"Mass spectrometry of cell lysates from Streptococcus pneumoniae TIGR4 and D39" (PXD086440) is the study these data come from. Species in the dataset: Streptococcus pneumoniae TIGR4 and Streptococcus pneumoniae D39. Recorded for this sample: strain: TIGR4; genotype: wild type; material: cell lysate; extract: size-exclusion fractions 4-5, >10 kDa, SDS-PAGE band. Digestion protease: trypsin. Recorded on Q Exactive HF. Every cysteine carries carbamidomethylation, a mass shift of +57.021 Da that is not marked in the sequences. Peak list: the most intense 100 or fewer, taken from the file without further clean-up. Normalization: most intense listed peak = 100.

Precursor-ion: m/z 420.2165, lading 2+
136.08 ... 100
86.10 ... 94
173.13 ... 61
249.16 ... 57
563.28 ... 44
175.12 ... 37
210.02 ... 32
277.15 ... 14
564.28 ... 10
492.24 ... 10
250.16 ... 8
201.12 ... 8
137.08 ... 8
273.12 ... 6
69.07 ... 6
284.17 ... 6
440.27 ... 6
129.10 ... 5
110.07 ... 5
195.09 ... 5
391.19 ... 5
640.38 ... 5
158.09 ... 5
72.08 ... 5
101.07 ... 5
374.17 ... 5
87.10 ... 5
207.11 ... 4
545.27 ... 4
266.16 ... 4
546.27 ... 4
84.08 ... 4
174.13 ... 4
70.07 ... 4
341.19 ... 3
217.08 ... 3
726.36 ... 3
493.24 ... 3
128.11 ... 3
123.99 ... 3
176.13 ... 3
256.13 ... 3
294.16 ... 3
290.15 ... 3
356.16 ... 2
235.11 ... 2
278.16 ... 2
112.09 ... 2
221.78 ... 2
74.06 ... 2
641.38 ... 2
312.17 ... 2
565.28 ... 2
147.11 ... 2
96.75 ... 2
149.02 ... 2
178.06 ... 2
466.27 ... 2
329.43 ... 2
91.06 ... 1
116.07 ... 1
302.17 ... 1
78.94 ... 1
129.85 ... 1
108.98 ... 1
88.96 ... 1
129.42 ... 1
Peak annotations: [(74.06, "immonium T"), (86.10, "immonium L/I"), (87.10, "immonium L/I M+1"), (112.09, "immonium R-17"), (136.08, "immonium Y"), (137.08, "immonium Y M+1"), (158.09, "y1-17"), (175.12, "y1"), (207.11, "YA-28 internal"), (217.08, "TD internal"), (235.11, "YA internal"), (249.16, "a2"), (250.16, "a2 M+1"), (273.12, "y2-17"), (277.15, "b2"), (278.16, "b2 M+1"), (290.15, "y2"), (374.17, "y3-17"), (391.19, "y3"), (492.24, "y4"), (545.27, "y5-18"), (563.28, "y5"), (564.28, "y5 M+1"), (565.28, "y5 M+2"), (726.36, "y6")]
Best match: IYATTDR
ID confidence: secure
Close rivals: n/a
Formula: C36H58N10O13 | Calculated mass: 838.4185 Da | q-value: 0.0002 | From protein: Glucose-6-phosphate isomerase (pgi, Q04IA2) | Taxon: Streptococcus pneumoniae | Measured neutral mass: 838.418 Da | Residues whose order the peaks leave open: none